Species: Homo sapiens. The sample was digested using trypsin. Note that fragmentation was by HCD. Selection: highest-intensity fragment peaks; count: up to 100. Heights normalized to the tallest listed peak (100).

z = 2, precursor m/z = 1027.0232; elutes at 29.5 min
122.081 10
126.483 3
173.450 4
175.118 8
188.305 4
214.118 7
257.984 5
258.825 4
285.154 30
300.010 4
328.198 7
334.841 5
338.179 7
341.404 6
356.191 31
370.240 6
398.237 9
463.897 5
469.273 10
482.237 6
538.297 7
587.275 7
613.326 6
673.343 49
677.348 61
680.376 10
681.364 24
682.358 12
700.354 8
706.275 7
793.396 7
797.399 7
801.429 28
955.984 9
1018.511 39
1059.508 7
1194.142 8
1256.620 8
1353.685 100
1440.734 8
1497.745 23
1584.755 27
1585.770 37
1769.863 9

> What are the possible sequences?
AAAAALSGSPPQTEKPTHYR - secure, 99%

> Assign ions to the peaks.
175.118 y1 | 214.118 b3 | 285.154 b4 | 328.198 a5 | 338.179 y2 | 356.191 b5 | 469.273 b6 | 538.297 b7-H2O | 613.326 b8 | 673.343 y5 | 677.348 y11^2 | 682.358 b9-H2O | 700.354 b9 | 797.399 b10 | 801.429 y6 | 955.984 y18^2 | 1018.511 precursor-NH3^2 | 1256.620 y10 | 1353.685 y11 | 1440.734 y12 | 1497.745 y13 | 1584.755 y14 | 1585.770 y14 13C